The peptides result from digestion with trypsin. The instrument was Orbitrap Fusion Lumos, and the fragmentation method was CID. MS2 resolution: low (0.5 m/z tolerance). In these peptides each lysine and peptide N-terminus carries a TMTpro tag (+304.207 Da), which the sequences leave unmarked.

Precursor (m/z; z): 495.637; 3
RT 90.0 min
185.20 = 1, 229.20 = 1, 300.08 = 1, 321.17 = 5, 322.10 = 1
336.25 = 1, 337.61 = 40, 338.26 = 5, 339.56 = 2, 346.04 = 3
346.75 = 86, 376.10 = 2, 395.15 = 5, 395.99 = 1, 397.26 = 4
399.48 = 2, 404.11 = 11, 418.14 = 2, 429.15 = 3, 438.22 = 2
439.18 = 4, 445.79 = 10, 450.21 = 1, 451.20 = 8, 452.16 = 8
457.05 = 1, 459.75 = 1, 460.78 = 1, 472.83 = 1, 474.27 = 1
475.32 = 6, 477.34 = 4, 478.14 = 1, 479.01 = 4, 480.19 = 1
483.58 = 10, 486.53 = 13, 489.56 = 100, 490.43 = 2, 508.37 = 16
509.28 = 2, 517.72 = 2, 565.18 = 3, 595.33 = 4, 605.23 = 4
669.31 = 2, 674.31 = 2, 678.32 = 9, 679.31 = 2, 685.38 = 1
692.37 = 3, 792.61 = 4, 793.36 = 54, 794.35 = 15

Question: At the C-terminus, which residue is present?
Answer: Lysine (K).

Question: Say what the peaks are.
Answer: 346.75 y_4++ | 793.36 b_4 | 337.61 y_4-H2O++ | 508.37 y_2 | 794.35 b_4 M+1 | 404.11 y_5++ | 445.79 b_5++ | 678.32 b_3 | 452.16 y_6-NH3++ or y_6-H2O++ | 451.20 y_1 | 395.15 y_5-H2O++ | 595.33 y_3 | 397.26 b_4++ | 565.18 b_2 | 692.37 y_4 | 679.31 b_3 M+1 | 509.28 y_2 M+1

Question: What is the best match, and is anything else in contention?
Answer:
- LFLDPSGK | very strong

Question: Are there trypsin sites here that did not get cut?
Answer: It has none.

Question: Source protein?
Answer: Thioredoxin domain-containing protein 12 (TXNDC12, O95881), residues 116 to 123.

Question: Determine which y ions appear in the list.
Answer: y1, y2, y3, y4 and y5.

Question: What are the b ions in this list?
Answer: b2, b3, b4 and b5.